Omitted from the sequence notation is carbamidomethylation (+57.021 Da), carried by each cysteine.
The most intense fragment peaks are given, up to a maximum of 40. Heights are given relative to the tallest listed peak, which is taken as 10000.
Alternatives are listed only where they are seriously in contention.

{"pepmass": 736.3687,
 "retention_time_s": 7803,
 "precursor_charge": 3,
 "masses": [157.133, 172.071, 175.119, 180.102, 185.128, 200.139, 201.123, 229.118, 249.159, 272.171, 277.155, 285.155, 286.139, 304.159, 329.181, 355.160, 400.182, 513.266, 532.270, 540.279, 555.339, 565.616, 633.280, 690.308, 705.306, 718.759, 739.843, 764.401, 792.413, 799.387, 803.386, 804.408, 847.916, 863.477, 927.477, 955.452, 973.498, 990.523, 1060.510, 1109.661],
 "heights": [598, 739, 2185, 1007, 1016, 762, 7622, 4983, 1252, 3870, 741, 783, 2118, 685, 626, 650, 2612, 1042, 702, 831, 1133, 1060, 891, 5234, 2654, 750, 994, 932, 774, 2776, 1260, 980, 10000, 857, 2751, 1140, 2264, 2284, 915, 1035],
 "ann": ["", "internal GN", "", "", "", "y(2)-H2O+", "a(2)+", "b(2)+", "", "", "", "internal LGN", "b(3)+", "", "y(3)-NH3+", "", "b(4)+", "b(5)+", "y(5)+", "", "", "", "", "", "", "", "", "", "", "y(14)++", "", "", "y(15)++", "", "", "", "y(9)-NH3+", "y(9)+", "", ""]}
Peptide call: DLGNLPPNVCHPTFLGEQAK (high)
Molecular formula: C97H151N27O30S | Mass error: +0.1 ppm | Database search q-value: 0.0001 | Species: Pseudomonas aeruginosa | Measured neutral mass: 2206.084 Da | Order not shown by the fragments: D1-L2, P7-H11, P12-L15, G16-K20

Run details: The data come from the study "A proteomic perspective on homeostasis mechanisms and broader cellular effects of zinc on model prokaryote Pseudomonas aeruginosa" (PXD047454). This one is from Pseudomonas aeruginosa PAO1. Recorded for this sample: material: cells; medium: M9 minimal medium; time: 16 h (mid-log phase). Peptides were generated by digestion with trypsin. Which instrument? Q Exactive.